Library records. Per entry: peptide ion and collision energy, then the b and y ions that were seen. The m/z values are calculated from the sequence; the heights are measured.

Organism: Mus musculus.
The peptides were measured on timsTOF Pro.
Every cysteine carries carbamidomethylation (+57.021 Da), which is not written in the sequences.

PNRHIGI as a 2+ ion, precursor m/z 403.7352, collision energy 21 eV
  302.207; 0.565 y3
  368.204; 0.775 b3
  439.266; 0.159 y4
  505.263; 1.000 b4
  595.367; 0.442 y5
  618.347; 0.420 b5
  675.369; 0.717 b6
  709.410; 0.848 y6

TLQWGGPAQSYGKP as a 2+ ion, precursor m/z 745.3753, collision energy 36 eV
  343.198; 0.887 b3
  529.277; 0.645 b4
  551.282; 0.677 y5
  586.298; 0.952 b5
  750.378; 0.742 y7
  847.431; 0.952 y8
  904.452; 0.629 y9
  939.468; 0.887 b9
  961.474; 1.000 y10

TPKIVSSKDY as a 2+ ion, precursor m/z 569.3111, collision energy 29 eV
  327.203; 1.000 b3
  425.203; 0.819 y3
  440.287; 0.807 b4
  539.355; 0.530 b5
  599.267; 0.120 y5
  626.387; 0.265 b6
  698.336; 0.518 y6
  713.419; 0.663 b7
  811.420; 0.735 y7
  939.515; 0.530 y8
  956.541; 0.229 b9
  1036.567; 0.458 y9

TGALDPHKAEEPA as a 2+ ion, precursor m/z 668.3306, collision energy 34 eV
  458.225; 1.000 b5
  644.325; 0.376 y6
  692.336; 0.832 b7
  781.384; 0.317 y7
  820.431; 0.366 b8
  878.437; 0.782 y8
  891.468; 0.416 b9
  993.464; 0.555 y9
  1020.511; 0.733 b10

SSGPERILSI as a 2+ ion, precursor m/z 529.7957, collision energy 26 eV
  332.218; 0.216 y3
  445.302; 0.066 y4
  458.188; 0.253 b5
  601.403; 0.231 y5
  614.289; 0.253 b6
  727.373; 0.315 b7
  730.446; 0.308 y6
  827.499; 0.278 y7
  840.457; 1.000 b8
  884.520; 0.502 y8
  927.489; 0.220 b9
  971.552; 0.154 y9

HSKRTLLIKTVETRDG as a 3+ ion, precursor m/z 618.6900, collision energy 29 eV
  418.759; 0.429 b7^2+
  448.215; 0.514 y4
  453.238; 0.316 y8^2+
  475.301; 0.362 b8^2+
  539.348; 1.000 b9^2+
  566.322; 0.316 y10^2+
  577.258; 0.322 y5
  589.872; 0.390 b10^2+
  639.406; 0.503 b11^2+
  676.326; 0.350 y6
  703.928; 0.486 b12^2+
  723.426; 0.435 b6
  777.374; 0.271 y7
  815.486; 0.271 y14^2+
  836.510; 0.508 b7
  859.002; 0.260 y15^2+
  905.469; 0.373 y8
  949.594; 0.051 b8
  1077.689; 0.373 b9

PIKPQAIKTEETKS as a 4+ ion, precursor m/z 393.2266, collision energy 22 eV
  335.193; 0.784 y3
  339.239; 0.216 b3
  464.235; 0.333 y4
  468.256; 0.648 y8^2+
  503.774; 1.000 y9^2+
  593.278; 0.387 y5
  616.330; 0.387 y11^2+
  635.388; 0.423 b6
  680.378; 0.595 y12^2+
  694.325; 0.577 y6
  748.472; 0.225 b7
  822.420; 0.180 y7
  1006.542; 0.595 y9

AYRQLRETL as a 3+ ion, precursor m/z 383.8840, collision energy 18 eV
  394.730; 0.359 b6^2+
  458.272; 0.317 y7^2+
  459.251; 0.408 b7^2+
  509.775; 1.000 b8^2+
  518.293; 0.239 y4
  519.267; 0.274 b4
  539.804; 0.350 y8^2+
  631.377; 0.497 y5
  632.352; 0.082 b5
  759.436; 0.167 y6
  917.495; 0.062 b7

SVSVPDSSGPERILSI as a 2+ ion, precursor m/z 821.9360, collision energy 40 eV
  373.208; 0.373 b4
  601.403; 0.866 y5
  816.373; 1.000 b9
  827.499; 0.880 y7
  884.520; 0.343 y8
  1058.584; 0.582 y10